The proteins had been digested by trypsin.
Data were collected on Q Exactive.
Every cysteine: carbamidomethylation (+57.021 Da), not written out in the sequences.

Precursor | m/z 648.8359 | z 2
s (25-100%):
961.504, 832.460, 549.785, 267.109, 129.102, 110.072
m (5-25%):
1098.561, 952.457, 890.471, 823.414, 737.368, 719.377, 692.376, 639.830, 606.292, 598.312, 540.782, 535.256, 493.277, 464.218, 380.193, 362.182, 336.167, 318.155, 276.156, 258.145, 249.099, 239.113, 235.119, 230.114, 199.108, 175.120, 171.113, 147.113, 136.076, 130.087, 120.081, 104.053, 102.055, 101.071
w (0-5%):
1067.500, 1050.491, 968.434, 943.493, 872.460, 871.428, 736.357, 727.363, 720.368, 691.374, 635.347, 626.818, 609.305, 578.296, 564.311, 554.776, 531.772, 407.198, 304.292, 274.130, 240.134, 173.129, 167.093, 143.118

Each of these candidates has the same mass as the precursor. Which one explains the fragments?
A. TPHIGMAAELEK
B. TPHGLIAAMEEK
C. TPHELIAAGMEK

C, that is, TPHELIAAGMEK.

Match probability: 0.99
Peak identities:
imm(E)	102.055
imm(M)	104.053
imm(H)	110.072
y1-H2O	129.102
y1-NH3	130.087
y1	147.113
a2	171.113
b2	199.108
int. PH	235.119
int. HE-CO	239.113
int. HE-H2O	249.099
y2-H2O	258.145
int. HE	267.109
y2	276.156
b3-H2O	318.155
b3	336.167
int. HEL-H2O	362.182
int. HEL	380.193
y3	407.198
y4	464.218
int. HELI	493.277
y5	535.256
y10-H2O++	540.782
y10++	549.785
b5	578.296
y11++	598.312
y6	606.292
precursor-H2O++	639.830
b6	691.374
y7	719.377
y8	832.460
b9-H2O	872.460
b9	890.471
y9-H2O	943.493
y9	961.504
y10	1098.561